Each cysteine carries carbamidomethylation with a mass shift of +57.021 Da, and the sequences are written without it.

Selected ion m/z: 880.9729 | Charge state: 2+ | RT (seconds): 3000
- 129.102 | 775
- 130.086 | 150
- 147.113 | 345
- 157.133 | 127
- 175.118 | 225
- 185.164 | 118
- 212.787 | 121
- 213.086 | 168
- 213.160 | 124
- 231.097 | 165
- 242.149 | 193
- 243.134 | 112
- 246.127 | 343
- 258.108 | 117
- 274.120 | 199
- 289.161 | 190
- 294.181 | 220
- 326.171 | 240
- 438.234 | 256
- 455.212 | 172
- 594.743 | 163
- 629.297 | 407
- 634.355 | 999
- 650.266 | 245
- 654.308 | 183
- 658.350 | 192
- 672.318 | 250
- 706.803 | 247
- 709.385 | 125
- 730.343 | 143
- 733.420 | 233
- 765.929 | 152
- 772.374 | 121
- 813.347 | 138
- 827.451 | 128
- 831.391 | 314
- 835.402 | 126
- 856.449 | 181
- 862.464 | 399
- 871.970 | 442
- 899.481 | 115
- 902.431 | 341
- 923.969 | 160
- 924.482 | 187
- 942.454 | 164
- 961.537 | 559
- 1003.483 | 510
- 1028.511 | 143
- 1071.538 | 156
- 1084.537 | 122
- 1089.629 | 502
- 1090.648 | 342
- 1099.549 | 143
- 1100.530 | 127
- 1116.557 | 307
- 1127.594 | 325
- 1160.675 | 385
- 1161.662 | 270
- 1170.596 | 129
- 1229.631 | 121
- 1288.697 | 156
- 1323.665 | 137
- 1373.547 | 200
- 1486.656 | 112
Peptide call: ETLEQAKVEVPVGSFK (confidence 99%)
Molecular formula: C79H129N19O26
Calculated monoisotopic mass: 1759.9356 Da
Error: -2.5 ppm
Bonds covered: 11 of 15
Protein: Plectin (Plec, Q9QXS1)
Protein positions: 3376-3391
Species: Mus musculus
Neutral mass: 1759.931 Da
Stretches of unproven order: E1-T2, E4-Q5, P11-V12, G13-S14
Peak annotations: 129.102 (y_1-H2O), 130.086 (y_1-NH3), 147.113 (y_1), 213.086 (b_2-H2O), 231.097 (b_2), 243.134 (int. LE), 258.108 (int. EQ), 294.181 (y_2), 326.171 (b_3-H2O), 438.234 (y_4), 455.212 (b_4-H2O), 634.355 (y_6), 654.308 (b_6-H2O), 672.318 (b_6), 709.385 (y_13++), 733.420 (y_7), 765.929 (y_14++), 862.464 (y_8), 871.970 (parent-H2O++), 899.481 (b_8), 961.537 (y_9), 1089.629 (y_10), 1127.594 (b_10), 1160.675 (y_11)
Looks chimeric with: CQLSHEGCQAQLLITATTPQDGGR (3+), giving 175.118 (y_1), 289.161 (y_3), 629.297 (y_6), 730.343 (y_7), 831.391 (y_8), 902.431 (y_9), 1003.483 (y_10), 1116.557 (y_11)

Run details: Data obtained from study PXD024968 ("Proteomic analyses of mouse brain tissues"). Species sampled: Mus musculus. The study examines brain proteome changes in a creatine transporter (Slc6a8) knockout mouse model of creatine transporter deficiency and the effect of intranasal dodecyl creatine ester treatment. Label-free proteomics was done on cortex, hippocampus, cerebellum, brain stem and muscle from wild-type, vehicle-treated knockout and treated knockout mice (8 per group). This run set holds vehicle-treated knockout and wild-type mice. Peptides were produced with trypsin as the protease. Instrument: Q Exactive HF (fragmentation by HCD).